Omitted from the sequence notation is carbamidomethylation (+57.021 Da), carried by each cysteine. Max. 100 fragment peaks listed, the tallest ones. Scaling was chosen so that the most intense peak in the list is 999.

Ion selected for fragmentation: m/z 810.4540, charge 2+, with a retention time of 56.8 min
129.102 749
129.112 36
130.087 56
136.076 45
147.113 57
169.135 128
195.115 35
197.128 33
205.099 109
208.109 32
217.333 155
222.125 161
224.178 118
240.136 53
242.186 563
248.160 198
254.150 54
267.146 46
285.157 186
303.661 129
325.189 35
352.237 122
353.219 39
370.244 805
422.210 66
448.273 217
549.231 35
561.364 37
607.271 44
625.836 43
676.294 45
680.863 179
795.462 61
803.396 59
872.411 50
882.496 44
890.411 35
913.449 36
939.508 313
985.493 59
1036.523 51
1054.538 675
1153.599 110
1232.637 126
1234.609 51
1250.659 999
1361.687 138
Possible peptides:
* LKQPVN[+0.9840]GSSFISITK, confident
Formula: C73H122N18O23 | Precursor mass error: +0.3 ppm | Intensity explained: 79% | Backbone bonds with an ion: 11 of 14 | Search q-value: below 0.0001 | Protein's organism: Streptococcus mutans | Measured neutral mass: 1618.893 Da | Order taken from the database: L1-K2, S9-F10, S12-I13
Annotated peaks:
m/z 147.113: y1
m/z 248.160: y2
m/z 448.273: y4
m/z 561.364: y5
m/z 795.462: y7
m/z 882.496: y8
m/z 939.508: y9
m/z 1054.538: y10
m/z 1153.599: y11
m/z 1250.659: y12
m/z 625.836: y12(2+)
m/z 242.186: b2
m/z 370.244: b3
m/z 129.102: y1-H2O
m/z 130.087: y1-NH3
m/z 1036.523: y10-H2O
m/z 1232.637: y12-H2O
m/z 1361.687: y13-NH3
m/z 680.863: y13-H2O(2+)
m/z 224.178: b2-H2O
m/z 352.237: b3-H2O
m/z 353.219: b3-NH3
m/z 169.135: int(PV-CO)
m/z 197.128: int(PV)
m/z 325.189: int(QPV)

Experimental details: Sample: Streptococcus mutans serotype C. The sample: material: cytoplasmic membrane; medium: Terleckyj defined medium; genotype: wild type. Proteins were digested with trypsin. Acquisition instrument: Q Exactive HF.